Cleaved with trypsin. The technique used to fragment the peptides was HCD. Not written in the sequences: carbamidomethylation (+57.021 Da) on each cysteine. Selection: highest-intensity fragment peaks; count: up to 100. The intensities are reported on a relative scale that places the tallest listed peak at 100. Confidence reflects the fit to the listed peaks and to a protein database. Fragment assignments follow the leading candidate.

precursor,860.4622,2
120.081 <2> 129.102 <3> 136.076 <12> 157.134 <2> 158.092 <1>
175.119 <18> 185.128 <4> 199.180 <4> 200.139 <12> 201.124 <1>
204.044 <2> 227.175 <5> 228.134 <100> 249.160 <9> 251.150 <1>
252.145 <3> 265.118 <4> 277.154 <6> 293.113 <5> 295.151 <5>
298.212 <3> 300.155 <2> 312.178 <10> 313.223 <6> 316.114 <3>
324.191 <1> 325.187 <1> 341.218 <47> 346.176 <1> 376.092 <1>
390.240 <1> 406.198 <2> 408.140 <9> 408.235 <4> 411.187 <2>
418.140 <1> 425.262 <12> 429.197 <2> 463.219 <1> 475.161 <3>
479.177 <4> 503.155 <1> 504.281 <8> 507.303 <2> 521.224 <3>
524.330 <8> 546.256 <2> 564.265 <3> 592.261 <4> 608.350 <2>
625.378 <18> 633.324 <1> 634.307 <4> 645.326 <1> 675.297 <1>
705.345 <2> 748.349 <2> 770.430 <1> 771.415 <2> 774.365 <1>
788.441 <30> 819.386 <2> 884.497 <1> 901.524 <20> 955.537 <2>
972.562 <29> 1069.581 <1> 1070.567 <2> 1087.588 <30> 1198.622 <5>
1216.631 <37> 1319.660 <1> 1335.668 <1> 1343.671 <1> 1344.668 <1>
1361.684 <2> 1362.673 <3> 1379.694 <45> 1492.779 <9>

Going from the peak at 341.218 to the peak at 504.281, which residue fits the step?
Gap of 163.063 observed, consistent with residue mass 163.063 for tyrosine (Y).

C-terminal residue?
Arginine, symbol R.

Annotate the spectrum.
175.119: y1 +R, 312.178: y2 +H, 425.262: y3 +L, 524.330: y4 +V, 625.378: y5 +T, 788.441: y6 +Y, 901.524: y7 +L, 972.562: y8 +A, 1087.588: y9 +D, 1216.631: y10 +E, 1379.694: y11 +Y, 1492.779: y12 +L, 228.134: b2 +[Carbamyl]-AL, 341.218: b3 +L, 504.281: b4 +Y, 633.324: b5 +E, 748.349: b6 +D, 819.386: b7 +A, 158.092: y1-17, 295.151: y2-17, 408.235: y3-17, 507.303: y4-17, 608.350: y5-17, 770.430: y6-18, 771.415: y6-17, 884.497: y7-17, 955.537: y8-17, 1069.581: y9-18, 1070.567: y9-17, 1198.622: y10-18, 1361.684: y11-18, 1362.673: y11-17, 200.139: a2, 313.223: a3, 157.134: int. AL-28, 185.128: int. AL, 199.180: int. LL-28, 201.124: int. TV, 227.175: int. LL, 249.160: int. LY-28, 251.150: int. LH, 265.118: int. YT, 277.154: int. LY, 293.113: int. YE, 300.155: int. DAL, 316.114: int. EDA, 390.240: int. LLY, 406.198: int. LYE, 408.140: int. YED, 429.197: int. EDAL, 463.219: int. DALY, 479.177: int. YEDA, 521.224: int. LYED, 136.076: immonium Y

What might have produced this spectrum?
#1 [Carbamyl]-ALLYEDALYTVLHR [99%]

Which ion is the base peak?
That peak, m/z 228.134, is b2: the first 2 residues (AL), charge 1+.

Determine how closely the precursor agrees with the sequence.
Theoretical m/z = 860.4569, thus error = +6.2 ppm.

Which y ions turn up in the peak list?
y1, y2, y3, y4, y5, y6, y7, y8, y9, y10, y11 and y12.

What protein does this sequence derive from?
Protein unc-13 homolog D (UNC13D, Q70J99), residues 53 to 66.